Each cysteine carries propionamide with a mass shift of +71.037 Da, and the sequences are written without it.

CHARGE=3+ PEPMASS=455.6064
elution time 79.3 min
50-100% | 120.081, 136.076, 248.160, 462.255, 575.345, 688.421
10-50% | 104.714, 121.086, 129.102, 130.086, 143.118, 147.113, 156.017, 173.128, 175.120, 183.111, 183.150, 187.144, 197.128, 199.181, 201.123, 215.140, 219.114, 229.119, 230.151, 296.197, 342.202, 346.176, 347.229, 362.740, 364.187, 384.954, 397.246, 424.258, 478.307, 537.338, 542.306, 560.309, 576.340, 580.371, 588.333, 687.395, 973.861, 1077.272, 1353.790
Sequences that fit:
1. LTVYTVLIDVTK (confidence 99%)
Mods: none
Precursor error: +0.8 ppm
Cleavages seen: 7 of 11
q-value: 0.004
Measured neutral mass: 1363.797 Da
Residues whose order the peaks leave open: L1-T2, V3-V6
Labelled peaks: {"129.102": "y1-18", "130.086": "y1-17", "136.076": "immonium Y", "147.113": "y1", "173.128": "internal-TV-28", "183.111": "internal-TV-18", "187.144": "a2", "197.128": "b2-18", "201.123": "internal-TV", "215.140": "b2", "229.119": "internal-ID", "230.151": "y2-18", "248.160": "y2", "296.197": "b3-18", "342.202": "internal-LID", "346.176": "internal-TVY-18", "347.229": "y3", "364.187": "internal-TVY", "462.255": "y4", "560.309": "b5-18", "575.345": "y5", "688.421": "y6"}

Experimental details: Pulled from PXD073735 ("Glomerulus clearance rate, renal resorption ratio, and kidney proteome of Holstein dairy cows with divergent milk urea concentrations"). This sample is of Bos taurus origin. Conditions of this sample: strain: German Holstein; material: kidney cortex and medulla; medium: total mixed ration, 15% crude protein. The protein sample was treated with trypsin for digestion. Instrument = Q Exactive HF.